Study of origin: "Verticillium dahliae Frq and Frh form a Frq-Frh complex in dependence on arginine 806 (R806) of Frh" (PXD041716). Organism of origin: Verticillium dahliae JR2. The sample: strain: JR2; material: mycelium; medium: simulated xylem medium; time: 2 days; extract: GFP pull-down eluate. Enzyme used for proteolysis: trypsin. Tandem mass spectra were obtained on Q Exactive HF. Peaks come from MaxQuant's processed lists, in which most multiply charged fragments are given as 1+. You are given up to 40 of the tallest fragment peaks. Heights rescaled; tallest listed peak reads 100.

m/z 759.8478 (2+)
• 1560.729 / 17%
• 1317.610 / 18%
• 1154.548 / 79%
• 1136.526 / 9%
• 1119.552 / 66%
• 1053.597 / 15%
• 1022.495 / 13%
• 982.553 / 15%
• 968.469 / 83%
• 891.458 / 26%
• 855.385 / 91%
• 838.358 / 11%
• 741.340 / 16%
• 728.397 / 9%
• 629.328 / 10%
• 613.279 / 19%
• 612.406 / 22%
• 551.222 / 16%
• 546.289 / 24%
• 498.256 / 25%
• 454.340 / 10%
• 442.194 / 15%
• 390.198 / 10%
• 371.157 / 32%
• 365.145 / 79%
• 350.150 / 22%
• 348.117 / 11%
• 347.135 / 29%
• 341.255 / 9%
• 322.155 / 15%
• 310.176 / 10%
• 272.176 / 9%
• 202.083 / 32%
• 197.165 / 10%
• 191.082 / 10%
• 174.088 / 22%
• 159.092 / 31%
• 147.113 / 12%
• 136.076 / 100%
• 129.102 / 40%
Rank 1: NSYWINQDSTYK, 0.99
Error: +1.6 ppm
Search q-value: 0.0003
Cleavage: one end was not made by the enzyme
Fragment matches: y1-18 (129.102), Imm-Y (136.076), y1 (147.113), Imm-W (159.092), a2 (174.088), b2 (202.083), y2 (310.176), internal-YW-28 (322.155), b3-18 (347.135), b3-17 (348.117), internal-YW (350.150), b3 (365.145), y4 (498.256), b4 (551.222), y5 (613.279), y6 (741.340), y7-17 (838.358), y7 (855.385), y8 (968.469), y9 (1154.548), y10 (1317.610)